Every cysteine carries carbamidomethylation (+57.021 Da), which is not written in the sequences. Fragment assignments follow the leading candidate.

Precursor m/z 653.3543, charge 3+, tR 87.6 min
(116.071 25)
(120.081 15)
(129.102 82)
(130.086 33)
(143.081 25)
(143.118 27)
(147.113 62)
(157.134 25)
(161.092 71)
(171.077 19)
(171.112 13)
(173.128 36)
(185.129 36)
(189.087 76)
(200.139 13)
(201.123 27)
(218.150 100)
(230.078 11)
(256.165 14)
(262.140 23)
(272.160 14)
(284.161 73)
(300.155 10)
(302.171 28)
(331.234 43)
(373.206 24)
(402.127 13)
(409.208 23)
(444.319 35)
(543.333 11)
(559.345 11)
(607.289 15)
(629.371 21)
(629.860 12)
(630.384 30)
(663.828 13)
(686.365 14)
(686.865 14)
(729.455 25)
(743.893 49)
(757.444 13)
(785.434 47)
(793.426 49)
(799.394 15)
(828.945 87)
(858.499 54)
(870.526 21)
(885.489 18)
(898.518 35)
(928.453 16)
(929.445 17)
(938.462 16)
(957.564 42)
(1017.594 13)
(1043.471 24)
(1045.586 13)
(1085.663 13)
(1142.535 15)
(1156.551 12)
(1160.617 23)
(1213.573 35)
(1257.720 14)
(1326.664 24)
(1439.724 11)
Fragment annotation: y1 = 147.11; y2 = 218.15; y3 = 331.23; y4 = 444.32; y5 = 559.35; y6 = 630.38; y7 = 729.46; y8 = 858.50; y9 = 957.56; y10 = 1085.66; y10++ = 543.33; y13++ = 686.87; y14++ = 743.89; y15++ = 793.43; y16++ = 828.95; y17++ = 885.49; b2 = 189.09; b3 = 302.17; b4 = 373.21; y1-H2O = 129.10; y1-NH3 = 130.09; y2-H2O = 200.14; y2-NH3 = 201.12; b2-H2O = 171.08; b3-H2O = 284.16; a2 = 161.09; internal AV-CO = 143.12; internal IA-CO = 157.13; internal AV = 171.11; internal IA = 185.13; internal ND = 230.08; internal SIA = 272.16; internal EVA = 300.16; internal NDGD = 402.13
Best candidate: TSIAVNDGDKVEVADIIAK
Confidence: secure
Other contenders: none found
Precursor mass error: +2.2 ppm
Explained intensity: 67%
Bonds covered: 15 of 18
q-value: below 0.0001
Protein: Multifunctional fusion protein (rpoB, A0ABN0B7Z4)
Location: 2615-2633
Organism: Helicobacter cinaedi
Observed mass: 1957.041 Da
Order taken from the database: T1-S2, D7-D9

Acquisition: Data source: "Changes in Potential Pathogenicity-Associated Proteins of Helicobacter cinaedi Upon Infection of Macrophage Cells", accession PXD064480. The sample under study is from Helicobacter cinaedi CCUG 18818 = ATCC BAA-847. The sample: strain: ATCC BAA-847. Proteins were cut into peptides with trypsin. MS instrument: Q Exactive HF.